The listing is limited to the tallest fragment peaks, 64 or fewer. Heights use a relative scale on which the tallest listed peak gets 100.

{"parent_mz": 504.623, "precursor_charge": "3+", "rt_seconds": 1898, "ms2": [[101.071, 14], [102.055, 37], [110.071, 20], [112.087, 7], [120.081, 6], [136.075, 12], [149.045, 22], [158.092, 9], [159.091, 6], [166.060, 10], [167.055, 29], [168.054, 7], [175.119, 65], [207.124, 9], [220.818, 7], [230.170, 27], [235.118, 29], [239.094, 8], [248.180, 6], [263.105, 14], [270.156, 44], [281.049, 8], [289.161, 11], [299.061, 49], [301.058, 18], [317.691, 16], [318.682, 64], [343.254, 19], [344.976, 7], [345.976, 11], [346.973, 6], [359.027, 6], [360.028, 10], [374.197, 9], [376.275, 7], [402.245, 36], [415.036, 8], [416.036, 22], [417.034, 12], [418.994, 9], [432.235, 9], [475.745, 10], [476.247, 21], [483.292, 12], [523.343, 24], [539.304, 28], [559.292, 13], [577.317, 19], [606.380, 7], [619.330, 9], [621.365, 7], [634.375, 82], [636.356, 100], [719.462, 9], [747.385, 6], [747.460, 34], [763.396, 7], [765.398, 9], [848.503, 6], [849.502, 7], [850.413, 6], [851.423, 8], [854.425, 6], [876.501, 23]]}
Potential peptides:
1) (tmt)-LYQLEPHINR: very high
Modifications: a TMT 6/10/11-plex tag on the N-terminus; Elemental formula: C66[13C]4H111N18[15N]O18; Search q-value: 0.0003; Neutral mass: 1510.847 Da; Order taken from the database: Y2-Q3
Matched peaks: 101.071: imm. Q, 102.055: imm. E, 110.071: imm. H, 112.087: imm. R-NH3, 136.075: imm. Y, 158.092: y1-NH3+, 175.119: y1+, 207.124: internal PH-CO, 230.170: intact tag, 235.118: internal PH, 270.156: y4++, 289.161: y2+, 318.682: y5++, 343.254: b1+, 374.197: y6-H2O++, 402.245: y3+, 539.304: y4+, 606.380: a3+, 619.330: y5-NH3+, 634.375: b3+, 636.356: y5+, 719.462: a4+, 747.385: y6-H2O+, 747.460: b4+, 765.398: y6+, 848.503: a5+, 876.501: b5+

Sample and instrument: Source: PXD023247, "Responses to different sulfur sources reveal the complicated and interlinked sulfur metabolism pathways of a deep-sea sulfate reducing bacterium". organism=Oceanidesulfovibrio marinus. Experimental condition: run type: fraction series; strain: CS1; material: cells. Protein digestion was performed with trypsin. The spectra come from Q Exactive Plus, and fragmentation was by HCD.